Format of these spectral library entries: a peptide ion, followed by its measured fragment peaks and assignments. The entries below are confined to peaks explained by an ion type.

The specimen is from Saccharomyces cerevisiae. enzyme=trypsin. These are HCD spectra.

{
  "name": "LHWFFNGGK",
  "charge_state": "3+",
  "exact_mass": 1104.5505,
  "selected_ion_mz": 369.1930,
  "peaks": [[110.072,0.037,"imm. H"],[120.081,1.000,"imm. F"],[129.103,0.077,"y1-H2O"],[130.087,0.038,"y1-NH3"],[147.114,0.062,"y1"],[251.150,0.050,"b2"],[261.157,0.073,"y3"],[358.173,0.035,"y4-NH3"],[375.199,0.039,"y4"],[437.232,0.089,"b3"]]
}
How sure: strong, 95%

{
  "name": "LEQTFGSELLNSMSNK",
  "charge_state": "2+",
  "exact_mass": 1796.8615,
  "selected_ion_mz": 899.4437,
  "peaks": [[101.071,0.561,"imm. Q"],[120.082,0.260,"imm. F"],[129.103,0.246,"y1-H2O"],[147.115,0.128,"y1"],[212.104,0.372,"int(QT-H2O)"],[215.140,0.366,"a2"],[230.114,0.194,"int(QT)"],[240.099,0.125,"int(EQ-H2O)"],[243.134,0.378,"b2"],[258.110,0.159,"int(EQ)"],[261.159,0.095,"y2"],[348.189,0.360,"y3"],[371.194,0.324,"b3"],[454.233,0.151,"b4-H2O"],[472.243,0.172,"b4"],[479.232,0.196,"y4"],[566.265,0.463,"y5"],[680.307,0.583,"y6"],[769.378,0.214,"y14-H2O²⁺"],[793.381,0.441,"y7"],[906.485,0.342,"y8"],[1035.530,0.227,"y9"],[1122.558,0.274,"y10"],[1162.567,0.177,"y11-NH3"],[1179.570,1.000,"y11"],[1326.642,0.625,"y12"],[1427.679,0.396,"y13"]]
}
How sure: very strong, 99%